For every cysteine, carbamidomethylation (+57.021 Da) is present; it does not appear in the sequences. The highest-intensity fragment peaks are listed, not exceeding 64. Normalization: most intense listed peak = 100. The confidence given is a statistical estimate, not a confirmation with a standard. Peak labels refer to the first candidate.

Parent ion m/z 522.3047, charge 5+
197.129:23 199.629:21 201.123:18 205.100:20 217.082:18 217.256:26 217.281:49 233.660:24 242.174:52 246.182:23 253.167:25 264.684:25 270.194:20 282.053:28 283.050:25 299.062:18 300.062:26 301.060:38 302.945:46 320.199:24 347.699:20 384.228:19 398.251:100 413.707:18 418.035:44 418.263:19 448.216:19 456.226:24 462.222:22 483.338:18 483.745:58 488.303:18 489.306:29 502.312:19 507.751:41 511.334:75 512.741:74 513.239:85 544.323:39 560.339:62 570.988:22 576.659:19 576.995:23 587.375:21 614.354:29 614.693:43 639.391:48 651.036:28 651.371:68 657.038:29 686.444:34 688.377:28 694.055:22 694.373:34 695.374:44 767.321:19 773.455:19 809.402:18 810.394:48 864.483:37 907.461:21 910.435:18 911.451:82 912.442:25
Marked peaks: y(2) (246.18) | y(4) (488.30) | y(5) (587.38) | y(6) (686.44) | y(10)++ (544.32) | y(15)++ (864.48) | y(15)+++ (576.66) | y(16)+++ (614.35) | y(17)+++ (657.04) | b(2) (270.19) | b(3) (398.25) | b(3)++ (199.63) | b(4) (511.33) | b(5) (639.39) | b(5)++ (320.20) | b(6)++ (384.23) | b(2)-NH3 (253.17) | a(4) (483.34) | y(15)+++ 13C (577.00) | y(16)+++ 13C (614.69)
Top hit: LRQLQQLQQLRDSGEKVVEIVK
Chance of being right: 99%
Modifications: none | Elemental formula: C113H199N35O35 | Theoretical neutral mass: 2606.4868 Da | Precursor mass error: +0.1 ppm | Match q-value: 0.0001 | Protein match: U4/U6.U5 tri-snRNP-associated protein 1 (SART1, O43290) | Position in protein: 509-530 | Organism: Homo sapiens | Residues the ladder does not order: L1-R2, Q8-D12, S13-K16, E19-I20, V21-K22

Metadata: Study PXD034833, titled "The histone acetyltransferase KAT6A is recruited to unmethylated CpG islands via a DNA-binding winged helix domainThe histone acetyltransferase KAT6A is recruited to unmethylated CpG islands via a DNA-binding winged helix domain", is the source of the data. The sample analysed here came from Homo sapiens. Sample details: strain: HEK293; material: cells; extract: FLAG immunoprecipitation. Proteins were cut into peptides with trypsin. Instrument: Q Exactive HF; fragmentation: HCD.